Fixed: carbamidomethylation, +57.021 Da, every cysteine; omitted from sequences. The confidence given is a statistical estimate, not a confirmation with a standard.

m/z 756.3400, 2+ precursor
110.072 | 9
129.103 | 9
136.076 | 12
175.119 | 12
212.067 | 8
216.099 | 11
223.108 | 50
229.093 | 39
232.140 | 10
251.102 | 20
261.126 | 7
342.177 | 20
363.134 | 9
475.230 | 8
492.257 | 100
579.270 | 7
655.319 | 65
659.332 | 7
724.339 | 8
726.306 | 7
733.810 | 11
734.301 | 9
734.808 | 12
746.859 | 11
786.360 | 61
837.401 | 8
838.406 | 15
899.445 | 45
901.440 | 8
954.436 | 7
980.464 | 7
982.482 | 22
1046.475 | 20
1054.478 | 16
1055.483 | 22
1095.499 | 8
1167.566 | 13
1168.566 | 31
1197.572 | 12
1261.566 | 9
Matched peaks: 492.257 is y4 | 655.319 is y5 | 786.360 is y6 | 223.108 is a2 | 899.445 is y7 | 982.482 is y8-64 | 251.102 is b2 | 1046.475 is y8 | 1197.572 is y10-64 | 136.076 is imm. Y | 175.119 is y1 | 216.099 is int(SQ) | 232.140 is y2 | 363.134 is int(SQM(+15.99)) | 1261.566 is y10 | 475.230 is y4-17 | 724.339 is p-64^2 | 726.306 is b6 | 261.126 is int(M(+15.99)L)
Match: SYSQM(+15.99)LMYPYGR
Chance of being right: 99%
Mods: oxidation on M5
Theoretical neutral mass: 1510.6585 Da
Precursor mass error: +4.6 ppm
Intensity explained: 64%
Source protein: Carboxypeptidase A5 (CPA5, Q8WXQ8)
Order not fixed by the main ion series: S1-Y2, S3-Q4, P9-Y10

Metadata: Origin (species): Homo sapiens. Fragmentation: HCD.